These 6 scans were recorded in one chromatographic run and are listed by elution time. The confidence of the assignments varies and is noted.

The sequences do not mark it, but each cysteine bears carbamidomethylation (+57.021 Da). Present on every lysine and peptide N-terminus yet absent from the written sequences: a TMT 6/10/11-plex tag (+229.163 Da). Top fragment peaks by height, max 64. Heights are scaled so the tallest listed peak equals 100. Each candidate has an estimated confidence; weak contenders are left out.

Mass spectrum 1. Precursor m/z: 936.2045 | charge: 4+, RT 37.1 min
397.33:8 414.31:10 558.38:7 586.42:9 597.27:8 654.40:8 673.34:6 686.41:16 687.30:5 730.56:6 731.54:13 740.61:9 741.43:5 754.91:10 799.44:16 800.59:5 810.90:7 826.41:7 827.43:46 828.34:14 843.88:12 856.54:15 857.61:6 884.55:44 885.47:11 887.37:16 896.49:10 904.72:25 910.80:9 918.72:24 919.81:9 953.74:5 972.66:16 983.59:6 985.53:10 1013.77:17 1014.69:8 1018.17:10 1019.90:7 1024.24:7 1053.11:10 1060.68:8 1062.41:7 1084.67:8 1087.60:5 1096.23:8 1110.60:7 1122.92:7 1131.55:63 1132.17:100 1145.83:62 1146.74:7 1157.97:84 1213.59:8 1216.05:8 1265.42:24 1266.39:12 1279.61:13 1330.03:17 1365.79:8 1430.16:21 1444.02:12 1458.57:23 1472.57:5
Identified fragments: y5 at 586.42, y6 +S at 673.34, y7 +G at 730.56, y8 +P at 827.43, y8(2+) at 414.31, y9 +G at 884.55, y11 +AE at 1084.67, y12 +E at 1213.59, y22(2+) at 1110.60, y32(3+) at 1062.41, b4 at 558.38, b5 +Q at 686.41, b8 +PEA at 983.59, b16(2+) at 904.72, b19(2+) +PSQ at 1060.68, b20(2+) +A at 1096.23, b21(2+) +A at 1131.55, b23(2+) +PA at 1216.05, b24(2+) +V at 1265.42, b25(2+) +E at 1330.03, b27(2+) +AE at 1430.16, b28(2+) +G at 1458.57, b5 13C at 687.30, y8 13C at 828.34, y9 13C at 885.47
Interpretation: SSPGQPEAGPEGAQERPSQAAPAVEAEGPGSS(fo)QAPR
Conf.: 65%
Runners-up: SSPGQPEAGPEGAQERPSQAAPAVEAEGPGS(fo)SQAPR (20%); another sequence or form (15%)
The site of the modification is ambiguous.

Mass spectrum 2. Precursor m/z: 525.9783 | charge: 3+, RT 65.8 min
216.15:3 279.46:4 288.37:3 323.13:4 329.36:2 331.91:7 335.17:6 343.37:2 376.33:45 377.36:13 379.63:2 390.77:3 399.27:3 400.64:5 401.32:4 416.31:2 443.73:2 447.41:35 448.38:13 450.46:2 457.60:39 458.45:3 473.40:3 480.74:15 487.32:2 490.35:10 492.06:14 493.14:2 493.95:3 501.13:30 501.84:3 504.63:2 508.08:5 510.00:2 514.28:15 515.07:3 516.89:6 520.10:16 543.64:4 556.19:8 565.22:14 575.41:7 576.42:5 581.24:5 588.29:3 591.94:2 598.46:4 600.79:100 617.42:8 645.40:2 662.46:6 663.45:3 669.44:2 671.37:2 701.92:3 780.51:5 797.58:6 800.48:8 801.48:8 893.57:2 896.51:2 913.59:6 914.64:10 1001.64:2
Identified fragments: y1 +K at 376.33, y2 +A at 447.41, y3 +Q at 575.41, y4 +S at 662.46, b5 at 800.48, b6 +L at 913.59, b6(2+) at 457.60, b7(2+) +S at 501.13, b8(2+) +Q at 565.22, b9(2+) +A at 600.79, y4-NH3 at 645.40, b6-NH3 at 896.51, b7-H2O(2+) at 492.06, y1 13C at 377.36, y2 13C at 448.38
Interpretation: ALQEELSQAK with an M+1 precursor
Conf.: 99%
Runners-up: n/a

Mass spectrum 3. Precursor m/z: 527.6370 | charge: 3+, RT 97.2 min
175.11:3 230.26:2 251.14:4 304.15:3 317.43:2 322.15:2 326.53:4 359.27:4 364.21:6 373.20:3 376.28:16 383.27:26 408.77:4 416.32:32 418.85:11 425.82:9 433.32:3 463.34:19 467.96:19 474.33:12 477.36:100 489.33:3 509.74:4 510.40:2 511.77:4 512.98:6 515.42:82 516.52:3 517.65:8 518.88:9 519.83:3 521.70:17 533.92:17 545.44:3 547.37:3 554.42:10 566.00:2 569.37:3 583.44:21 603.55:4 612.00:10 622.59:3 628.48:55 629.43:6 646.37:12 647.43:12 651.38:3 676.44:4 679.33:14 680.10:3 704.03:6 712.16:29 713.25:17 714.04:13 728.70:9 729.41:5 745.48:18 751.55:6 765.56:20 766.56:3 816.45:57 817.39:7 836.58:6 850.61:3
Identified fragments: y1 +R at 175.11, y4 +GAL at 416.32, y5 +V at 515.42, y6 +L at 628.48, y7 +H at 765.56, y7(2+) at 383.27, y8 +A at 836.58, y8(2+) at 418.85, y10(2+) +TV at 518.88, y11(2+) +A at 554.42, b2 +EN(deam) at 474.33, b4 +AT at 646.37, b5 +V at 745.48, b6 +A at 816.45, b6(2+) at 408.77, b7(2+) +H at 477.36, b8(2+) +L at 533.92, b9(2+) +V at 583.44, b11(2+) +GA at 647.43, b12(2+) +L at 704.03, b10(2+) or y12(2+) at 612.00, parent-H2O(3+) at 521.70, y5 13C at 516.52, y7 13C at 766.56, b6 13C at 817.39
Interpretation: EN(deam)ATVAHLVGALR
Conf.: 98%
Runners-up: n/a

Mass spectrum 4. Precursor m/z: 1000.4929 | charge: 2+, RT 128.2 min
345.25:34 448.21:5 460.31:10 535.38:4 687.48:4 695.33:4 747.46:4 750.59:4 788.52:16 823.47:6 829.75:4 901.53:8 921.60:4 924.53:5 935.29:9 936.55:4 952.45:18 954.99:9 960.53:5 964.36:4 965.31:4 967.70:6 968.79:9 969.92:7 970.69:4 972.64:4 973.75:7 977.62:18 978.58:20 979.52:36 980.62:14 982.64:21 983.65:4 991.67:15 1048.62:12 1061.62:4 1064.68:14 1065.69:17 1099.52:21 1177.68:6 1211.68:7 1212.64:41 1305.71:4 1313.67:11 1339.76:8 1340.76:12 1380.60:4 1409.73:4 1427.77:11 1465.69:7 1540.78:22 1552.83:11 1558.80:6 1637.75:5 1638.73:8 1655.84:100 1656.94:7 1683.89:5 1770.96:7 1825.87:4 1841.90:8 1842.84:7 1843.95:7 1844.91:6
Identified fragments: y3 +GLR at 345.25, y4 +N(deam) at 460.31, y6 +NL at 687.48, y7 +T at 788.52, y8 +I at 901.53, y9 +F at 1048.62, y10 +E at 1177.68, y11 +Q at 1305.71, y12 +C at 1465.69, y13 +S at 1552.83, y14 +M at 1683.89, b2 +SM at 448.21, b3 +S at 535.38, b4 +C at 695.33, b5 +Q at 823.47, b6 +E at 952.45, b7 +F at 1099.52, b8 +I at 1212.64, b9 +T at 1313.67, b10 +N at 1427.77, b11 +L at 1540.78, b12 +N(deam) at 1655.84, b14 +GL at 1825.87, b6-NH3 at 935.29, b10-H2O at 1409.73, b12-H2O at 1637.75, b12-NH3 at 1638.73, a6 at 924.53, parent-H2O(2+) at 991.67, b12 13C at 1656.94
Interpretation: SMSCQEFITNLN(deam)GLR
Conf.: 99%
Runners-up: n/a

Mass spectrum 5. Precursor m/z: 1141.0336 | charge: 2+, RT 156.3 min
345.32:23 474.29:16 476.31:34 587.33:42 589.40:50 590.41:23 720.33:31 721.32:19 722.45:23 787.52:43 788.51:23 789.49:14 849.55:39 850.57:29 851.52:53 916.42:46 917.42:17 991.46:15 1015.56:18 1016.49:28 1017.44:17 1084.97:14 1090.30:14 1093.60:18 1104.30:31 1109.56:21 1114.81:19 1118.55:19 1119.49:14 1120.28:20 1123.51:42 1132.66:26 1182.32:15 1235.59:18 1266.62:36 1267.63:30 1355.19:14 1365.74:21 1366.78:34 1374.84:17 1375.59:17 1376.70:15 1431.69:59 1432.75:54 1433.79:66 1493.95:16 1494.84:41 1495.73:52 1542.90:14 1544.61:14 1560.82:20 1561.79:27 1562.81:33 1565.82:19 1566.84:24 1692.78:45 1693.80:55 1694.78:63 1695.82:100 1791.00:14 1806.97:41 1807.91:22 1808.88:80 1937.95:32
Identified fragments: y4 at 474.29, y5 +L at 587.33, y7 +AE at 787.52, y8 +E at 916.42, y9 +V at 1015.56, y12 +TEE at 1374.84, y13 +G at 1431.69, y14 +E at 1560.82, b1 +D at 345.32, b2 +M at 476.31, b3 +L at 589.40, b4 +M at 720.33, b5 +E at 849.55, b11 at 1493.95, b13 +AE at 1693.80, b14 +L at 1806.97, b8-H2O at 1118.55, b3 13C at 590.41, b4 13C at 721.32, y7 13C at 788.51, y8 13C at 917.42, b8-H2O 13C at 1119.49, y13 13C at 1432.75, b13 13C at 1694.78, b14 13C at 1807.91
Interpretation: DMLMEGTEEVEAELPDSR with an M+1 precursor
Conf.: 99%
Runners-up: n/a

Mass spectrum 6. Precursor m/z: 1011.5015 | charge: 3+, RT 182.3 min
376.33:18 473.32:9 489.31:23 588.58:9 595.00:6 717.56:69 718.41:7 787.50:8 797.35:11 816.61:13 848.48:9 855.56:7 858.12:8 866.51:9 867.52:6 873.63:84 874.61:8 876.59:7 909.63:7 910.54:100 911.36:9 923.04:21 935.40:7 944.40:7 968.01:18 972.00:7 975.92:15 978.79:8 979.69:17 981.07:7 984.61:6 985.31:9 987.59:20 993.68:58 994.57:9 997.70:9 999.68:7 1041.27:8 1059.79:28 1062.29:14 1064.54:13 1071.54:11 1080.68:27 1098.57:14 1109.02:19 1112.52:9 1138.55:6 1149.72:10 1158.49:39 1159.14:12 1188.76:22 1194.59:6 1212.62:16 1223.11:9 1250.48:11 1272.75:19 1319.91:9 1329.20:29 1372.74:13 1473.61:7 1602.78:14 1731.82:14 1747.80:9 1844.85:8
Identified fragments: y1 +K at 376.33, y2 +L at 489.31, y3 +V at 588.58, y4 +E at 717.56, y5 +V at 816.61, y6 +G at 873.63, y8 +N(deam)A at 1059.79, y9 +E at 1188.76, y9(2+) at 595.00, y15(2+) at 968.01, y17(2+) +ST at 1062.29, b5 at 797.35, b6 +I at 910.54, b7 +S at 997.70, b8 +T at 1098.57, b9 +N at 1212.62, b10 +C at 1372.74, b11 +T at 1473.61, b12 +E at 1602.78, b13 +E at 1731.82, b13(2+) at 866.51, b14 +L at 1844.85, b14(2+) at 923.04, b15(2+) +E at 987.59, b18(2+) +N(deam)AG at 1109.02, b19(2+) +V at 1158.49, b20(2+) +E at 1223.11, b21(2+) +V at 1272.75, b22(2+) +L at 1329.20, y6-H2O at 855.56, b9-H2O at 1194.59, b17-H2O(2+) at 1071.54, b19-H2O(2+) at 1149.72, b17(2+) or b8-H2O at 1080.68, y4 13C at 718.41, y6 13C at 874.61, b6 13C at 911.36
Interpretation: SFDSMISTNCTEELEN(deam)AGVEVLK
Conf.: 98%
Runners-up: n/a

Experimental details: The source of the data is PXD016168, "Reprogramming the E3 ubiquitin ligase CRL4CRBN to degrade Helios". Species sampled: Homo sapiens. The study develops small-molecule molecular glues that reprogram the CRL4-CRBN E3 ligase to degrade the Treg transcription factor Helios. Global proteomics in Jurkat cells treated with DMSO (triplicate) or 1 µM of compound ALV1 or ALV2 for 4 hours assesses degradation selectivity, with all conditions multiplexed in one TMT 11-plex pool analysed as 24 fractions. Conditions of this sample: run type: fraction series; strain: Jurkat; material: cells; health: T-cell acute lymphoblastic leukemia cell line; time: 4 hours; tmt channels: vehicle (DMSO) x3, ALV1 1 µM, ALV2 1 µM; fraction: 11. Proteins were digested with trypsin. The fragmentation method was CID, and the measurements were made on Orbitrap Fusion Lumos. Fragment masses are of low resolution, good to about 0.5 m/z.